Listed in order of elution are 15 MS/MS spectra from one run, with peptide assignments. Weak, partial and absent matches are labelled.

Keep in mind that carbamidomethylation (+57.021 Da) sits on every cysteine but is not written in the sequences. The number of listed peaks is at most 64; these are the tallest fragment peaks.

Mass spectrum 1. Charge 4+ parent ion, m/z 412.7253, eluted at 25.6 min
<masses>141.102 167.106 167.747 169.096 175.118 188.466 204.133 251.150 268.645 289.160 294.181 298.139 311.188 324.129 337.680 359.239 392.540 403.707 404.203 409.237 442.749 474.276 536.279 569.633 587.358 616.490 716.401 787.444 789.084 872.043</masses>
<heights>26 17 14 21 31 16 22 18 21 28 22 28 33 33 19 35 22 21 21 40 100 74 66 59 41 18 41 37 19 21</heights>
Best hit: VIHADIDPAEIGKNR, secure
Peak assignments:
- 141.102: int PA-CO
- 169.096: int PA
- 175.118: y1
- 251.150: int IH
- 268.645: b5^2
- 289.160: y2
- 294.181: y5^2
- 298.139: int PAE
- 324.129: int HAD
- 442.749: y8^2
- 474.276: y4
- 536.279: b5
- 587.358: y5
- 716.401: y6
- 787.444: y7

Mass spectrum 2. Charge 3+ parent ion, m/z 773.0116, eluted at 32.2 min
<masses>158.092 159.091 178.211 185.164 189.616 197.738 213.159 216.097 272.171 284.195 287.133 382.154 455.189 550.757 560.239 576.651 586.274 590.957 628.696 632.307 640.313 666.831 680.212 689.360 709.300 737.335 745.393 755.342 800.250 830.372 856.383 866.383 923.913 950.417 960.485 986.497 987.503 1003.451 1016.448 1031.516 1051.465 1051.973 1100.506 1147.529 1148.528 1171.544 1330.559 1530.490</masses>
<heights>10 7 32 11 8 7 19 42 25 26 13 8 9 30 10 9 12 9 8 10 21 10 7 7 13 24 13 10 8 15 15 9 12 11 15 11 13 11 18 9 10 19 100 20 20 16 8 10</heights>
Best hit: TNANADAWSTNAPFTDEQHAR, secure
Peak assignments:
- 158.092: y1-NH3
- 159.091: imm. W
- 216.097: b2
- 287.133: b3
- 455.189: b5-NH3
- 550.757: y9^2
- 586.274: y10^2
- 640.313: y5
- 737.335: y13^2
- 755.342: y6
- 830.372: y14^2
- 856.383: y7
- 950.417: y17-NH3^2
- 1003.451: y8
- 1051.465: y19^2
- 1051.973: y19^2 isotope
- 1100.506: y9
- 1171.544: y10

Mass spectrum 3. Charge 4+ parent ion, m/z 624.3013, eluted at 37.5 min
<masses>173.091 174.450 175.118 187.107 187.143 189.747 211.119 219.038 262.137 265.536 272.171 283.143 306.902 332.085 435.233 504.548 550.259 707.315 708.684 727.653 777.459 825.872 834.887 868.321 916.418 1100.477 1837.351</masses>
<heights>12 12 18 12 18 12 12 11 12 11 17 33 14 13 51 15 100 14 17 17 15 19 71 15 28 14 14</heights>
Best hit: FYSQATGHAHPLTAADYLDYPR, probable
Peak assignments:
- 173.091: int AT
- 175.118: y1
- 272.171: y2
- 283.143: a2
- 435.233: y3
- 550.259: y4
- 834.887: b16^2
- 916.418: b17^2
- 1100.477: b10

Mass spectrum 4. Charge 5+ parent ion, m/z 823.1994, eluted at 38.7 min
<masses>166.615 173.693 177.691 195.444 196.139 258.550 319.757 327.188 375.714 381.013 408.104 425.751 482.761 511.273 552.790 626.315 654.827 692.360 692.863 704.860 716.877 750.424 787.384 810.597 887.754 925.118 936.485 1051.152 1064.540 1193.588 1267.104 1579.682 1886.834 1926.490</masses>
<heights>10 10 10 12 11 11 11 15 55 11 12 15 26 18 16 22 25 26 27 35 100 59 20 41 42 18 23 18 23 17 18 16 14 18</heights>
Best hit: LRVITHEDGTEGVLSDGDHVEVGDQLM[+15.9949]EGAADPHEVLR, uncertain
Peak assignments:
- 327.188: y5^2
- 375.714: y6^2
- 482.761: b8^2
- 511.273: b9^2
- 552.790: b10-H2O^2
- 626.315: b11^2
- 654.827: b12^2
- 750.424: y6
- 936.485: y8
- 1064.540: y10
- 1193.588: y11

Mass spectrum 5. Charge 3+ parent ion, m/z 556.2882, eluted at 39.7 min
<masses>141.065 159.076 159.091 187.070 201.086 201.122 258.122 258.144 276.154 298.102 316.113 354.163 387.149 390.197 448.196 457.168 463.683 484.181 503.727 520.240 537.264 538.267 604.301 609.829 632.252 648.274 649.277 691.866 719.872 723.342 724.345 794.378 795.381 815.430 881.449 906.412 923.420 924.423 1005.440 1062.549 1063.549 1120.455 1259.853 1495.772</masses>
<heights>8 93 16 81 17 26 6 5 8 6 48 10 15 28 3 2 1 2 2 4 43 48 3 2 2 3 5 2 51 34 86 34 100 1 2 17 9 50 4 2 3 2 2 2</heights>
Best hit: DLGYRPLFTTEQAR, probable
Peak assignments:
- 201.122: a2
- 258.144: a3
- 604.301: y5
- 609.829: y10^2
- 719.872: y12^2
- 815.430: b7
- 1062.549: y9
- 1063.549: b9

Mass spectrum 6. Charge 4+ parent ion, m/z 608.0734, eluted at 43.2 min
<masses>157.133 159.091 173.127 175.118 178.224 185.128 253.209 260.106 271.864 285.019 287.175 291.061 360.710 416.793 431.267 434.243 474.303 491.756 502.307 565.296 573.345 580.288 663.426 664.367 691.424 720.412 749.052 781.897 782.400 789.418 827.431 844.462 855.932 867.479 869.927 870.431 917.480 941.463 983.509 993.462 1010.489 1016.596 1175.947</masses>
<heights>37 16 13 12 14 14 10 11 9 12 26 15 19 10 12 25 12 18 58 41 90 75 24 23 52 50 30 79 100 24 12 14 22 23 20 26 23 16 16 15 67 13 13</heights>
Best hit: ALLKQHPEVSSWADFFAAQRK, probable
Peak assignments:
- 157.133: a2
- 159.091: imm. W
- 185.128: b2
- 287.175: y5^2
- 360.710: y6^2
- 431.267: y3
- 434.243: y7^2
- 491.756: y8^2
- 502.307: y4
- 573.345: y5
- 580.288: y15^3
- 663.426: a6
- 691.424: b6
- 720.412: y6
- 749.052: y19^3
- 781.897: b14^2
- 782.400: b14^2 isotope
- 867.479: y7
- 869.927: y15^2
- 870.431: y15^2 isotope

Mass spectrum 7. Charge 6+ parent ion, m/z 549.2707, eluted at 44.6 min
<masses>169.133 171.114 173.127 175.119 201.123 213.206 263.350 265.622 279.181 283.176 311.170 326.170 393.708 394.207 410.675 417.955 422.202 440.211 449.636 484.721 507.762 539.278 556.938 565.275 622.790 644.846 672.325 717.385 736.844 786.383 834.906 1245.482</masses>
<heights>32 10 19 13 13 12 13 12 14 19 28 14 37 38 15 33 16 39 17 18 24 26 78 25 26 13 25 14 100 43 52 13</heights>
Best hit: LHEGQTSMTVPGGVEVPVEVDDIDHFGNRR, probable
Peak assignments:
- 173.127: int TV-CO
- 175.119: y1
- 201.123: int TV
- 311.170: int VPGG
- 326.170: int EVP
- 393.708: y6^2
- 440.211: int PGGVE
- 507.762: y8^2
- 539.278: int PGGVEV
- 556.938: y14^3
- 565.275: b5
- 622.790: y10^2
- 672.325: y11^2
- 736.844: y12^2
- 786.383: y13^2
- 834.906: y14^2

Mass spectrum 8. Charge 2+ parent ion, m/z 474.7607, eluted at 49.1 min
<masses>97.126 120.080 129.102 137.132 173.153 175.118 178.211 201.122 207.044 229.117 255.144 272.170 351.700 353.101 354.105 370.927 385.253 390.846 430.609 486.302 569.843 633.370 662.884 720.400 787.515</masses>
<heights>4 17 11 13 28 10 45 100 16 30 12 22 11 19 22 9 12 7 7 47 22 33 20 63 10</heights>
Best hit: DLSFTLPR, secure
Peak assignments:
- 120.080: imm. F
- 175.118: y1
- 201.122: a2
- 229.117: b2
- 255.144: y2-NH3
- 272.170: y2
- 351.700: y6-H2O^2
- 385.253: y3
- 486.302: y4
- 633.370: y5
- 720.400: y6

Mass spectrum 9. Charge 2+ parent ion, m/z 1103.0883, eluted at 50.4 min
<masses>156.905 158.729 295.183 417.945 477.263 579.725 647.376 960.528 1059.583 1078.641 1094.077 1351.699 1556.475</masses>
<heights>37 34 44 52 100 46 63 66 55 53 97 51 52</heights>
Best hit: EAPLTVDKEYVAELAVTASAK, probable
Peak assignments:
- 477.263: y5
- 960.528: y10
- 1094.077: parent-H2O^2
- 1351.699: y13

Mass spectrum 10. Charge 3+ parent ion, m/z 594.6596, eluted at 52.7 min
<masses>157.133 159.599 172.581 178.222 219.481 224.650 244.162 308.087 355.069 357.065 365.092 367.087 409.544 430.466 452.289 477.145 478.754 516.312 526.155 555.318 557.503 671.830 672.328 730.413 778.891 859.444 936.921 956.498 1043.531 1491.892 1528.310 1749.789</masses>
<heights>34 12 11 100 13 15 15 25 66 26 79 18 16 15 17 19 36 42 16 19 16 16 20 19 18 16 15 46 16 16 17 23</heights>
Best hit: AIAAEIGLSPEDVAGQLK, probable
Peak assignments:
- 157.133: a2
- 478.754: y9^2
- 516.312: y5
- 730.413: y7
- 859.444: y8
- 956.498: y9
- 1043.531: y10

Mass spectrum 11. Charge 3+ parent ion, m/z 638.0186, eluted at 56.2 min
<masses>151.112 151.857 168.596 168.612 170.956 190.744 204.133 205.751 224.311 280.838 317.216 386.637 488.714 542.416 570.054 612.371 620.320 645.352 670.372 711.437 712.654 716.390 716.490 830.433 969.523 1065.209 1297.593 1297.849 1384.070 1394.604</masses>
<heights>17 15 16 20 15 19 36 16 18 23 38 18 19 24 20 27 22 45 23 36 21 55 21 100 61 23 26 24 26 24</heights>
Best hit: DAIKLAVEEINADGGVLGK, probable
Peak assignments:
- 204.133: y2
- 317.216: y3
- 612.371: b6
- 645.352: y7
- 711.437: b7
- 716.390: y8
- 830.433: y9
- 969.523: b9

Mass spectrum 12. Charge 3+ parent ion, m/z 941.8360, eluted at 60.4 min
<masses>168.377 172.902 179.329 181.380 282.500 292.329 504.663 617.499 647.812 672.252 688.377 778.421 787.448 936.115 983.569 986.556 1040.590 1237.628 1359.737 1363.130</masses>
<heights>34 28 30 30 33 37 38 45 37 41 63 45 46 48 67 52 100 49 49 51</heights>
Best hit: LAQVVTLADGESGVADTGVGPVVATPIMR, uncertain
Peak assignments:
- 688.377: y6
- 787.448: y7
- 983.569: y9
- 1040.590: y10

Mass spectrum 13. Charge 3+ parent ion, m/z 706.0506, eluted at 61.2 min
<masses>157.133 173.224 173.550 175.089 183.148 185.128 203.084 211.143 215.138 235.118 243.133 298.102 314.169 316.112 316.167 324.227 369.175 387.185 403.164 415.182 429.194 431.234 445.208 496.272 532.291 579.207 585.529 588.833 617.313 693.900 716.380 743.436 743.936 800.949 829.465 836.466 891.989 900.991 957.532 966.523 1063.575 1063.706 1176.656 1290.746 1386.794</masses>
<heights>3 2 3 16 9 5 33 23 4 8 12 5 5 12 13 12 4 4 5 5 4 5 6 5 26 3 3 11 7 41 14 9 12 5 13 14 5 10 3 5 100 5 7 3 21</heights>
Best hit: MAIEADVPIIPHIVWGAQR, secure
Peak assignments:
- 157.133: int AI-CO
- 175.089: a2
- 183.148: int PI-CO
- 185.128: int AI
- 203.084: b2
- 211.143: int PI
- 215.138: int IE-CO
- 235.118: int PH
- 243.133: int IE
- 298.102: int EAD-H2O
- 314.169: int AIE
- 316.112: int EAD
- 316.167: b3
- 324.227: int PII
- 415.182: int EADV
- 429.194: int IEAD
- 431.234: y4
- 445.208: b4
- 532.291: y9^2
- 588.833: y10^2
- 617.313: y5
- 693.900: y12^2
- 716.380: y6
- 743.436: y13^2
- 743.936: y13^2 isotope
- 800.949: y14^2
- 829.465: y7
- 836.466: y15^2
- 891.989: y16-H2O^2
- 900.991: y16^2
- 957.532: y17^2
- 966.523: y8
- 1063.575: y9
- 1176.656: y10
- 1386.794: y12

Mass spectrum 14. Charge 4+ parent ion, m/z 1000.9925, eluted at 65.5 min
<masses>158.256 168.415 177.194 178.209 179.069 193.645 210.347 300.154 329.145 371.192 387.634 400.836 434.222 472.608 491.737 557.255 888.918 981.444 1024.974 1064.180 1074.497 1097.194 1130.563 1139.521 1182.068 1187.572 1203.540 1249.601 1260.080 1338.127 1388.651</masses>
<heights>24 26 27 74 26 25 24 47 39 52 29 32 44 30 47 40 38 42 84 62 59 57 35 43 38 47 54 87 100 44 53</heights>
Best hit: AAIDAGDVVVADKTGVIEEVSADYITVMADDGTRQSYR, probable
Peak assignments:
- 300.154: int AID
- 371.192: b4
- 434.222: y7^2
- 491.737: y8^2
- 981.444: y17^2
- 1024.974: y18^2
- 1074.497: y19^2
- 1203.540: y21^2
- 1260.080: y22^2
- 1338.127: y24^2
- 1388.651: y25^2

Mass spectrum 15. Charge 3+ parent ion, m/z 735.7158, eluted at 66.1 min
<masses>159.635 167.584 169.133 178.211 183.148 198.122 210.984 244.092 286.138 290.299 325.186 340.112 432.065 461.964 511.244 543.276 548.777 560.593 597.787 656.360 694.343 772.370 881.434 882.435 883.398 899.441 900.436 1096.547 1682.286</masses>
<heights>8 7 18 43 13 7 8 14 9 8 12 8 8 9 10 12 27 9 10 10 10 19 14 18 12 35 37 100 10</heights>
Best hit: VSADLGLDQPLPVQYVTMMK, probable
Peak assignments:
- 244.092: int DQ
- 286.138: int DLG
- 325.186: int PVQ
- 543.276: b6
- 548.777: y9^2
- 656.360: b7
- 772.370: y6
- 881.434: b9-H2O
- 883.398: y7-NH3
- 899.441: b9
- 900.436: y7
- 1096.547: y9

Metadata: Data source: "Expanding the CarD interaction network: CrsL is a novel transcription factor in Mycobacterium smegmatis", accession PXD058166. The material is from Mycolicibacterium smegmatis. FLAG pull-downs were used to find interaction partners of the essential transcription factor CarD and of ApeB in Mycobacterium smegmatis. Eluates from CarD-FLAG, ApeB-FLAG and untagged wild-type strains were analysed at exponential and stationary growth phase, one run each. Experimental condition: material: cells; genotype: CarD-FLAG; treatment: anhydrotetracycline induction; dose: 1 ng/mL anhydrotetracycline; time: stationary phase (24 h); medium: Middlebrook 7H9 with 0.2% glycerol and 0.05% Tween 80; extract: anti-FLAG immunoprecipitation eluate. Digestion: trypsin. The spectra come from Orbitrap Fusion Lumos, and fragmentation was by HCD.